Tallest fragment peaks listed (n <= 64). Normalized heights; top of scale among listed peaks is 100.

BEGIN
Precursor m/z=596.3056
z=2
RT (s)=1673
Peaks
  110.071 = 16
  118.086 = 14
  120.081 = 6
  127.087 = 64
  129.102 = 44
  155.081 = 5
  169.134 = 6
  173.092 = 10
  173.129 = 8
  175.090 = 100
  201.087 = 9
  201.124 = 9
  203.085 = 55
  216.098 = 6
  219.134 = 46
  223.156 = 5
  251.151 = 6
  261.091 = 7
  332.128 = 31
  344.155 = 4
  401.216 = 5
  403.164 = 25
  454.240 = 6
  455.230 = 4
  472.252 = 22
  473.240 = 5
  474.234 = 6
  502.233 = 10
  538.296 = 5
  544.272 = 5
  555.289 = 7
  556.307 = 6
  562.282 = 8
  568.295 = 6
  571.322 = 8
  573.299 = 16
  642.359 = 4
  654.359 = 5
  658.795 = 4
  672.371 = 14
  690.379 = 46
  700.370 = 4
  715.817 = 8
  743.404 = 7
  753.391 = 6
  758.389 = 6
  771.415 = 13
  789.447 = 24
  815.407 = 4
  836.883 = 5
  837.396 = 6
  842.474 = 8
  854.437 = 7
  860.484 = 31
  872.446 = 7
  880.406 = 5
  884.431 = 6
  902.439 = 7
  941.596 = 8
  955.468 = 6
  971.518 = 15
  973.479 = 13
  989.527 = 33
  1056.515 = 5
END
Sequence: AMEAVKQGSATV, 0.99
Formula: C49H86N14O18S; Mass error: +0.1 ppm; Matched intensity: 63%; From protein: Proteasome subunit alpha type-1 (PSMA1, P25786); Protein positions: 25-36; Taxon: Homo sapiens; Precursor neutral mass: 1190.597 Da; Stretches of unproven order: A1-M2
Ion assignments:
- 118.086: y1
- 155.081: int. AT-H2O
- 173.092: int. AT
- 175.090: a2
- 201.087: int. EA
- 201.124: y2-H2O
- 203.085: b2
- 216.098: int. GSA
- 219.134: y2
- 261.091: int. ME
- 332.128: b3
- 344.155: int. QGSA
- 401.216: int. KQGS
- 403.164: b4
- 502.233: b5
- 544.272: y6-H2O
- 562.282: y6
- 672.371: y7-H2O
- 690.379: y7
- 758.389: b7
- 789.447: y8
- 815.407: b8
- 842.474: y9-H2O
- 860.484: y9
- 884.431: b9-H2O
- 902.439: b9
- 955.468: b10-H2O
- 971.518: y10-H2O
- 973.479: b10
- 989.527: y10
- 1056.515: b11-H2O

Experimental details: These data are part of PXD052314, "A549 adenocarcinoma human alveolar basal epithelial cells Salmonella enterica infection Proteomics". Species listed for the study: Escherichia coli and Homo sapiens. Recorded for this sample: strain: A549; material: cells. No protease step here; the peptides were measured undigested. Acquisition: HCD on Orbitrap Exploris 480.